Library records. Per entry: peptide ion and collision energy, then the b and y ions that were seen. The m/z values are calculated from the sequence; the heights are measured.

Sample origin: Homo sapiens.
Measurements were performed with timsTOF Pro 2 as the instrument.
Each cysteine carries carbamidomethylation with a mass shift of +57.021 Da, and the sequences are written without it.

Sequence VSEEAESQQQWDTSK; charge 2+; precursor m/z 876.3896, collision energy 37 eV
234.14 44 y2+
335.19 65 y3+
445.19 60 b4+
450.22 53 y4+
516.23 51 b5+
636.30 35 y5+
645.27 69 b6+
732.30 35 b7+
764.36 35 y6+
860.36 42 b8+
892.42 57 y7+
988.42 39 b9+
1020.47 32 y8+
1107.51 100 y9+
1116.48 43 b10+
1236.55 72 y10+
1302.56 52 b11+
1307.59 29 y11+
1436.63 33 y12+
1518.63 46 b13+

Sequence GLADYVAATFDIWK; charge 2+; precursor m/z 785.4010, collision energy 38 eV
333.19 20 y2+
357.18 56 b4+
446.28 12 y3+
520.24 43 b5+
561.30 100 y4+
619.31 20 b6+
690.35 11 b7+
708.37 35 y5+
761.38 23 b8+
809.42 30 y6+
862.43 34 b9+
880.46 29 y7+
951.49 38 y8+
1050.56 19 y9+
1213.63 10 y10+
1328.65 16 y11+
1399.69 12 y12+

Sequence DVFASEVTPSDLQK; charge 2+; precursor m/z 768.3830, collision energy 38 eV
215.10 79 b2+
362.17 51 b3+
433.21 50 b4+
520.24 84 b5+
687.37 70 y6+
788.41 100 y7+
849.40 43 b8+
887.48 59 y8+
1016.53 51 y9+
1103.56 36 y10+
1174.59 61 y11+

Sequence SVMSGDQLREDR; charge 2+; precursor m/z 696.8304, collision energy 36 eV
290.15 62 y2+
318.15 100 b3+
575.29 61 y4+
974.47 36 b9+
988.48 34 y8+
1075.51 32 y9+
1103.52 27 b10+
1218.54 36 b11+

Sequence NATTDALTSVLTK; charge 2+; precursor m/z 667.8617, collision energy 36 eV
361.24 77 y3+
460.31 24 y4+
503.21 62 b5+
547.34 13 y5+
648.39 61 y6+
761.48 99 y7+
832.51 28 y8+
947.54 100 y9+
1048.59 70 y10+
1149.64 46 y11+
1220.67 11 y12+

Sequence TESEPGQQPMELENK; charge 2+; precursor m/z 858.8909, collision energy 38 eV
318.13 100 b3+
447.17 93 b4+
763.37 89 y6+
857.36 42 b8+
860.42 67 y7+
988.48 97 y8+
1270.61 10 y11+

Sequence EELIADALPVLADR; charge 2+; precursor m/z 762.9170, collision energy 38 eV
259.09 81 b2+
361.18 56 y3+
372.18 67 b3+
474.27 60 y4+
485.26 44 b4+
670.39 78 y6+
671.32 49 b6+
742.36 67 b7+
783.47 84 y7+
854.51 38 y8+
969.54 70 y9+
1040.57 100 y10+
1051.57 9 b10+
1153.66 17 y11+
1266.74 27 y12+

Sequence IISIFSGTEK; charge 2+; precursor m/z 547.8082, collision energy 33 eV
227.18 40 b2+
434.22 72 y4+
521.26 85 y5+
668.33 73 y6+
781.41 36 y7+
868.44 100 y8+
981.53 24 y9+

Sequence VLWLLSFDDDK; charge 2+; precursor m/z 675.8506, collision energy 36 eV
262.14 100 y2+
377.17 25 y3+
399.24 65 b3+
492.19 58 y4+
512.32 67 b4+
639.26 55 y5+
726.29 75 y6+
839.38 65 y7+
952.46 66 y8+
1138.54 73 y9+

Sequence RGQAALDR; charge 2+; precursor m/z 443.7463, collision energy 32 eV
214.13 23 b2+
403.23 17 y3+
413.23 30 b4+
474.27 16 y4+
484.26 100 b5+
545.30 17 y5+
597.35 26 b6+
673.36 25 y6+
712.37 25 b7+
730.38 36 y7+

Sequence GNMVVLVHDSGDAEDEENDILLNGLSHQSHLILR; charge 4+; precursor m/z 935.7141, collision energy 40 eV
303.11 97 b3+
402.18 29 b4+
612.79 59 b12++
614.33 34 b6+
687.88 87 y12++
738.46 17 y6+
744.43 70 y13++
770.34 60 b15++
800.97 100 y14++
899.38 49 b17++
915.02 83 y16++
972.04 95 y17++
1013.92 41 b19++
1052.52 36 b10+
1090.61 36 y9+
1101.09 41 y19++
1158.60 70 y20++
1223.12 75 y21++
1260.72 72 y11+
1295.60 43 b13+
1437.66 56 b27++